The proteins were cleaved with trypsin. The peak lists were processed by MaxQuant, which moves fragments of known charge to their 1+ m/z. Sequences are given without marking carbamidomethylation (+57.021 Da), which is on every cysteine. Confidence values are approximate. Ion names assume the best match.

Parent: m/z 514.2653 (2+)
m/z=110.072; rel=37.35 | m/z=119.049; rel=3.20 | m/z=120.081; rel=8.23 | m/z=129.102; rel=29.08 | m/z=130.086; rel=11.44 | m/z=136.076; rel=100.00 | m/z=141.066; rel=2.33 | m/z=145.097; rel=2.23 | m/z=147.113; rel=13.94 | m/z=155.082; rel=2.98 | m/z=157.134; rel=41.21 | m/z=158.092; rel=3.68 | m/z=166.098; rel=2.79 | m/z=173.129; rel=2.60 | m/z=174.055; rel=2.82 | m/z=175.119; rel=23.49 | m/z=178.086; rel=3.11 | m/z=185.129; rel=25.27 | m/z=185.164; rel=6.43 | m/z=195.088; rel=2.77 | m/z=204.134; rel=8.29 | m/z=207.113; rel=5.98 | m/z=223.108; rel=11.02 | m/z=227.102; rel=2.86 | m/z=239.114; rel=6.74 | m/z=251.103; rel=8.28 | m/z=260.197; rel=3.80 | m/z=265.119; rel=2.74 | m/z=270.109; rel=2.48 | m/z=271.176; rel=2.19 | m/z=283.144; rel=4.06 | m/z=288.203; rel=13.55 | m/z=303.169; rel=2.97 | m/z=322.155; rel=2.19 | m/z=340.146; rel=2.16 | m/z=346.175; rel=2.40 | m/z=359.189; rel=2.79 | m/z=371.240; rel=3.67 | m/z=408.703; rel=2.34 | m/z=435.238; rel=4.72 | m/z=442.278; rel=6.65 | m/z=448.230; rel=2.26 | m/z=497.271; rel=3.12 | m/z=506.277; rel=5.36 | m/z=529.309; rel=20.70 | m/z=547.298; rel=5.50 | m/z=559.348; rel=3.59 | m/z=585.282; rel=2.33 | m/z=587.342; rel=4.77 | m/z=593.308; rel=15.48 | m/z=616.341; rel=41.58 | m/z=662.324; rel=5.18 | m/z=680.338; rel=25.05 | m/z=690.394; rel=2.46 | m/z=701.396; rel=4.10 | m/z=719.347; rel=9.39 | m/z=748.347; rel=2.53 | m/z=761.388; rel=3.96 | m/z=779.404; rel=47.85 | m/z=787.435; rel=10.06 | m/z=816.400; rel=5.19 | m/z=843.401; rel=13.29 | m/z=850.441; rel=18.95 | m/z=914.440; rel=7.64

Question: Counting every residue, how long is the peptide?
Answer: Peptide length = 9 residues.

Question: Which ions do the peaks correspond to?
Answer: y1 +R = 175.119; y2 +M(+15.99) = 322.155; y3 +I = 435.238; y4 +A = 506.277; y5 +S = 593.308; y6 +S = 680.338; y7 +Y = 843.401; y8 +A = 914.440; b2 +LA = 185.129; y1-NH3 = 158.092; y3-CH4SO = 371.240; y4-CH4SO = 442.278; y5-CH4SO = 529.309; y6-CH4SO = 616.341; y6-H2O = 662.324; y7-CH4SO = 779.404; y8-CH4SO = 850.441; a2 = 157.134; int SSAI = 359.189; immonium Y = 136.076

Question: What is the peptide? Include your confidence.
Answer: LAYSSAIM(+15.99)R (prob. 99%)